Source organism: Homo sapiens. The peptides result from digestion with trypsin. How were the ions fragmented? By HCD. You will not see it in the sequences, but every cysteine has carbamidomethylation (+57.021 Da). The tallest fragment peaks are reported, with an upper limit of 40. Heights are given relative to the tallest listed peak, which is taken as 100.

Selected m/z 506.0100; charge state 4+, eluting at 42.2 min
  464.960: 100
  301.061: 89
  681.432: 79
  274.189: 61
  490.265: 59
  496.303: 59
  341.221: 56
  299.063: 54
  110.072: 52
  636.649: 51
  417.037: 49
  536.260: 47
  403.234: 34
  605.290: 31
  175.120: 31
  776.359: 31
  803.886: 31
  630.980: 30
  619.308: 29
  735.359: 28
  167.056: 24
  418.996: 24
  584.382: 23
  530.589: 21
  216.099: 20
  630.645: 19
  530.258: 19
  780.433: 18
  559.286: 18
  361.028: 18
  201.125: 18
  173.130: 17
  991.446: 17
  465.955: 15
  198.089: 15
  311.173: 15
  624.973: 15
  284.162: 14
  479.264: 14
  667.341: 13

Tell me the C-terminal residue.
Residue: arginine (R).

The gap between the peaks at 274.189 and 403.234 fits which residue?
Spacing 129.045 -> glutamate (E), residue mass 129.043.

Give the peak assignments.
110.07 (imm H), 173.13 (a2), 175.12 (y1), 198.09 (int(SQ-H2O)), 201.13 (b2), 216.10 (int(SQ)), 274.19 (y2), 284.16 (b3-H2O), 403.23 (y3), 479.26 (int(IHDI)), 490.27 (y4), 536.26 (y14³⁺), 605.29 (y5), 636.65 (y17³⁺), 667.34 (b6), 735.36 (y13²⁺), 776.36 (y7), 780.43 (b7), 803.89 (y14²⁺), 991.45 (y9)

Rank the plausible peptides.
{"ISTIHDILHSQGNN[Deamidated]SEVR": "strong"}